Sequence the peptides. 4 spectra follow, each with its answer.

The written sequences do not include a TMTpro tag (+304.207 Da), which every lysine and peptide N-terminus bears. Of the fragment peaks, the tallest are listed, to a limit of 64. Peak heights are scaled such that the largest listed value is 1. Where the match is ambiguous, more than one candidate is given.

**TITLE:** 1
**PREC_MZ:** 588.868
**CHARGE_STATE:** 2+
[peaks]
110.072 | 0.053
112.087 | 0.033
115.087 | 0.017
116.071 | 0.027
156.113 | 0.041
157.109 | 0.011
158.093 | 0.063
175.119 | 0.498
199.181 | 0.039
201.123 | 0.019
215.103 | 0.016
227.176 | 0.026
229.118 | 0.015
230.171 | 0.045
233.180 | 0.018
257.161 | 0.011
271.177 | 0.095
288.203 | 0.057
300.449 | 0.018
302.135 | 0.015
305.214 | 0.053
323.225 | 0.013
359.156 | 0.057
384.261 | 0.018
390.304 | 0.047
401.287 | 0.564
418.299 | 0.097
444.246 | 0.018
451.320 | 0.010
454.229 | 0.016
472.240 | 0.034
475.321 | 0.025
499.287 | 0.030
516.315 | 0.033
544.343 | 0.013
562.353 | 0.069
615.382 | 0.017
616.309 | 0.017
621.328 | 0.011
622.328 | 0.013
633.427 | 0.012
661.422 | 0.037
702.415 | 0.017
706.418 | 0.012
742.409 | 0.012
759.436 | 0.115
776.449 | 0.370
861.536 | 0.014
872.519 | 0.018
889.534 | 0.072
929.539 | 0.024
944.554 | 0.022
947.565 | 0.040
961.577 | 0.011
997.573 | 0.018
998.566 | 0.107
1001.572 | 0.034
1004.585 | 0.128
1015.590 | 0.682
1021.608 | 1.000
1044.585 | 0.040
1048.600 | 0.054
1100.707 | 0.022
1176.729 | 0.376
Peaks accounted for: y1 +R 175.12, y2 +L 288.20, y3 +I 401.29, y4 +D 516.32, y5 +V 615.38, y6 +S 702.42, y7 +G 759.44, b1 +I 418.30, b2 +G 475.32, b3 +S 562.35, b4 +V 661.42, b5 +D 776.45, b6 +I 889.53, y1-H2O 157.11, y1-NH3 158.09, y2-NH3 271.18, y3-NH3 384.26, y4-NH3 499.29, y7-NH3 742.41, b3-H2O 544.34, a1 390.30, a4 633.43, a6 861.54, parent 1176.73, int IL-CO 199.18, int DI-CO 201.12, int VD 215.10, int IL 227.18, int DI 229.12, int SVD 302.14, int GSVD 359.16, imm. R-NH3 112.09, intact tag 305.21
Proposed peptide: IGSVDILR - 99%
Share of listed intensity explained: 53%
Bond coverage: 7 of 7
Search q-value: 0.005
Measured neutral mass: 1175.721 Da

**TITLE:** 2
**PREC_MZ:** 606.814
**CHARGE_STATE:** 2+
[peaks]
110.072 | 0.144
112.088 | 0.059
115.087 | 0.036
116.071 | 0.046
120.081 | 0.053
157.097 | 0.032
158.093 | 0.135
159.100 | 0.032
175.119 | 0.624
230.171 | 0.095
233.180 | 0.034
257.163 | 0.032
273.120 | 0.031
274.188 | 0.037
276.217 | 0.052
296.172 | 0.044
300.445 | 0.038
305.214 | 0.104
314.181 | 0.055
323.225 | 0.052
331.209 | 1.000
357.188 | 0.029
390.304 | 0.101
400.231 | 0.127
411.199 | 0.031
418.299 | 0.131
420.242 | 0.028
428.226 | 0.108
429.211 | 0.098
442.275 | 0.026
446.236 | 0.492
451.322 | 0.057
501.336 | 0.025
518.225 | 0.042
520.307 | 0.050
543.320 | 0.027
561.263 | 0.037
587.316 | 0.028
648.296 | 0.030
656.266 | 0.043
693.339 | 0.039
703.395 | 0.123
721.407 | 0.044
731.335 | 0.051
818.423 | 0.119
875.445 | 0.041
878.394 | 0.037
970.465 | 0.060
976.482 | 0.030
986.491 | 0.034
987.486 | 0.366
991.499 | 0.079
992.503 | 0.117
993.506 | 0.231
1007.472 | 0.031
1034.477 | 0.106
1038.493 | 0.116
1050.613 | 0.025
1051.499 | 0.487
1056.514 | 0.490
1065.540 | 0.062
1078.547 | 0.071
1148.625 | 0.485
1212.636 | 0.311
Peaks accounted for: y1 +R 175.12, y2 +V 274.19, y3 +G 331.21, y4 +N[Deamidated] 446.24, y5 +D 561.26, y6 +S 648.30, b1 +L 418.30, y1-NH3 158.09, y2-NH3 257.16, y3-NH3 314.18, y4-H2O 428.23, y4-NH3 429.21, y7-CH4SO 731.34, b2-CH4SO 501.34, b4-CH4SO 703.40, b5-CH4SO 818.42, b6-CH4SO 875.45, a1 390.30, imm. R-NH3 112.09, intact tag 305.21
Proposed peptide: LM[Oxidation]SDN[Deamidated]GVR - 99%
Share of listed intensity explained: 44%
Bond coverage: 7 of 7
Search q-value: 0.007
Measured neutral mass: 1211.613 Da

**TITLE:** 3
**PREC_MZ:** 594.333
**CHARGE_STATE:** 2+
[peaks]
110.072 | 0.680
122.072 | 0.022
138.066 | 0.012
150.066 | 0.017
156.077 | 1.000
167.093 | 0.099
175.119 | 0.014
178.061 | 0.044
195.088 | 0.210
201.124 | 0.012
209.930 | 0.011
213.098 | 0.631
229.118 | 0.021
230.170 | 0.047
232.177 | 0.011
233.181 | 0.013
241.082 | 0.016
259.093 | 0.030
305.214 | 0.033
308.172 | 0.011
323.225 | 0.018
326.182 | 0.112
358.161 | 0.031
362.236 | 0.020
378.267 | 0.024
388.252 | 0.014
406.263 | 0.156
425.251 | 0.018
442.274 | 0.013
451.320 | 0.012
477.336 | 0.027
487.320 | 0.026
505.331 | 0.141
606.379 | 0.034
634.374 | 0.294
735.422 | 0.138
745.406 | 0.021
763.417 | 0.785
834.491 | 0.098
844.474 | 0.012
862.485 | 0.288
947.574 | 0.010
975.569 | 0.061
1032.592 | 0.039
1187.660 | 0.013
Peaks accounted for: y1 +H 156.08, y2 +G 213.10, y3 +L 326.18, y4 +V 425.25, b1 +T 406.26, b2 +V 505.33, b3 +E 634.37, b4 +E 763.42, b5 +V 862.49, b6 +L 975.57, b7 +G 1032.59, y1-H2O 138.07, y2-H2O 195.09, y3-H2O 308.17, b2-H2O 487.32, b4-H2O 745.41, b5-H2O 844.47, a1 378.27, a2 477.34, a3 606.38, a4 735.42, a5 834.49, a6 947.57, parent 1187.66, int VE-CO 201.12, int VE 229.12, int EE-H2O 241.08, int EE 259.09, int VEE 358.16, imm. H 110.07, intact tag 305.21
Proposed peptide: TVEEVLGH - 99%
Share of listed intensity explained: 93%
Bond coverage: 7 of 7
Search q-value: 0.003
Measured neutral mass: 1186.651 Da

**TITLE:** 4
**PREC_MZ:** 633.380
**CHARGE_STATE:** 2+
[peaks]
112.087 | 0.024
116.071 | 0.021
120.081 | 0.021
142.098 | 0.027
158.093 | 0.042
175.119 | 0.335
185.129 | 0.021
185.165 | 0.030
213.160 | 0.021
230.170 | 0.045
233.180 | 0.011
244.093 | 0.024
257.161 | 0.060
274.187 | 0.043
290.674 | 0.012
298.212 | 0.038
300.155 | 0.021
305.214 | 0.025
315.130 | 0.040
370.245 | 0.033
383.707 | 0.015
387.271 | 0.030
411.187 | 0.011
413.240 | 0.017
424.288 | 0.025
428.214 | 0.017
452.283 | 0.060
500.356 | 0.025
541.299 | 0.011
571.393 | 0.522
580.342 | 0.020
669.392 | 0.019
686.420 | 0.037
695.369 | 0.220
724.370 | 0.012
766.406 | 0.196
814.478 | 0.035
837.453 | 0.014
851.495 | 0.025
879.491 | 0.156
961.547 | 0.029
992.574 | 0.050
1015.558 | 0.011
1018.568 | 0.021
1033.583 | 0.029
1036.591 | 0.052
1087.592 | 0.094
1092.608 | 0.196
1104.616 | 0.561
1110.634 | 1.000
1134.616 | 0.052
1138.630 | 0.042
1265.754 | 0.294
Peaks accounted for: y1 +R 175.12, y2 +V 274.19, y3 +L 387.27, y4 +L 500.36, y5 +A 571.39, y6 +N[Deamidated] 686.42, y7 +Q 814.48, b1 +F 452.28, b2 +Q 580.34, b3 +N[Deamidated] 695.37, b4 +A 766.41, b5 +L 879.49, b6 +L 992.57, y1-NH3 158.09, y2-NH3 257.16, y3-NH3 370.25, y6-NH3 669.39, a1 424.29, a5 851.50, parent 1265.75, int AL 185.13, int LV-CO 185.17, int LV 213.16, int QN[Deamidated] 244.09, int ALL 298.21, int N[Deamidated]AL 300.16, int QN[Deamidated]A 315.13, int N[Deamidated]ALL 413.24, int QN[Deamidated]AL 428.21, imm. R-NH3 112.09, imm. F 120.08, intact tag 305.21
Proposed peptide: FQN[Deamidated]ALLVR - 98%
Share of listed intensity explained: 53%
Bond coverage: 7 of 7
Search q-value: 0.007
Measured neutral mass: 1264.745 Da

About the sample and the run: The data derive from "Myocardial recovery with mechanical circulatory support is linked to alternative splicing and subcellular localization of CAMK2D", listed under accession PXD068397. In terms of species, the sample is from Homo sapiens. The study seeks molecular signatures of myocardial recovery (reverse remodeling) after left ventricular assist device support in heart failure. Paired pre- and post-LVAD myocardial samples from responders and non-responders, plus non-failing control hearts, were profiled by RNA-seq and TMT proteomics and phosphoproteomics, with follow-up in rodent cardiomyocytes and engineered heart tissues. Heart tissue reduced/alkylated (TCEP, chloroacetamide), SP3 Lys-C/trypsin digestion, TiO2 then Fe-NTA phosphopeptide enrichment, TMTpro labelling, high-pH reversed-phase fractionation into 12 fractions, nanoLC C18 on Q Exactive HF-X, DDA top15 HCD. Proteins were subjected to digestion with trypsin. These spectra were measured on Q Exactive HF-X. Multiply charged fragments may be listed at their singly charged m/z, since the data were charge-deconvoluted.